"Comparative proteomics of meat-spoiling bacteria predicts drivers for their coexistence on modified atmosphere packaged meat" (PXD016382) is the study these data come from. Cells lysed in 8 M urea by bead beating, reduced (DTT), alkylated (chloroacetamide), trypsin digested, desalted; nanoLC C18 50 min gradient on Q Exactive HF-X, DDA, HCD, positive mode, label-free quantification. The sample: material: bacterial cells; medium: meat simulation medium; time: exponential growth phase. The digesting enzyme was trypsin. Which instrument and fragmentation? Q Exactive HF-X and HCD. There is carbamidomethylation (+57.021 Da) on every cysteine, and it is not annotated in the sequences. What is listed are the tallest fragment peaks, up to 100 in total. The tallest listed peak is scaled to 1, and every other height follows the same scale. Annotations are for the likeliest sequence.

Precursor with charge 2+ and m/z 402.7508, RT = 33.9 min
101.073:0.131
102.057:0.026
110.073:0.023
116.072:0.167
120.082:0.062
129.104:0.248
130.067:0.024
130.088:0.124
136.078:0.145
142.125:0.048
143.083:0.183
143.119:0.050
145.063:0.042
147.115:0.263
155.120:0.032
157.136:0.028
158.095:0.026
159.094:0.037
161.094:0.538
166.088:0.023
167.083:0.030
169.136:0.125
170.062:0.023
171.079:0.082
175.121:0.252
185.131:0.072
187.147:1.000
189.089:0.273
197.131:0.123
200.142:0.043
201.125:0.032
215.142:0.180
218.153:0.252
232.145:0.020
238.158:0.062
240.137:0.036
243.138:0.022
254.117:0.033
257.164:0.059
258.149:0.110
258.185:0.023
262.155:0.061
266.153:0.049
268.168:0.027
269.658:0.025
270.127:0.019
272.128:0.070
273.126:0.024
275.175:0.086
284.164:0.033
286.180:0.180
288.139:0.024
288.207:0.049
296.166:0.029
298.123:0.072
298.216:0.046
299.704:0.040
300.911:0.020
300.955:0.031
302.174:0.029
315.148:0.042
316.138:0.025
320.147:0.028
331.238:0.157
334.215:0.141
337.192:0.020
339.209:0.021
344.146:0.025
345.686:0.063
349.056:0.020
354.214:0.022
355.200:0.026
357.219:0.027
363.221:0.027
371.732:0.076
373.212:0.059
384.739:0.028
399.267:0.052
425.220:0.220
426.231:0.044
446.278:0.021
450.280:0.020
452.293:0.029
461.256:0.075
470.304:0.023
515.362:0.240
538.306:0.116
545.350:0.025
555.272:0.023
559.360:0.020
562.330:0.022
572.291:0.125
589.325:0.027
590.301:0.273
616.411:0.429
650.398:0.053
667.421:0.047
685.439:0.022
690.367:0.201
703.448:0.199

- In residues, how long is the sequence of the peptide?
  Number of residues: 8.

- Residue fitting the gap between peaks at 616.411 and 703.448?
  The separation is 87.037, consistent with serine (S) at residue mass 87.032.

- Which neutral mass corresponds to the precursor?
  That works out to 803.487 Da: (m/z − 1.00728) × 2.

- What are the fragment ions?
  147.115 y1, 218.153 y2, 331.238 y3, 515.362 y5, 258.185 y5^2+, 616.411 y6, 703.448 y7, 189.089 b2, 129.104 y1-18, 130.088 y1-17, 200.142 y2-18, 201.125 y2-17, 299.704 y6-18^2+, 685.439 y7-18, 171.079 b2-18, 272.128 b3-18, 161.094 a2, 268.168 int(TLA-18), 284.164 int(STL-18), 286.180 int(TLA), 298.216 int(LAL), 302.174 int(STL), 373.212 int(STLA), 399.267 int(TLAL)

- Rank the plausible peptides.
  1. TSTLALAK - firm, 99%

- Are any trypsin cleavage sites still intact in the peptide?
  No.

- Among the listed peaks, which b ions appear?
  b2.

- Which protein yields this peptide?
  Amino acid ABC transporter substrate-binding protein/permease (MX635_01295, A0A5F0MVD8, Carnobacterium divergens), residues 265 to 272 (not unique: other genes encoding it, 1).

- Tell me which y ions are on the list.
  y1, y2, y3, y5, y6 and y7.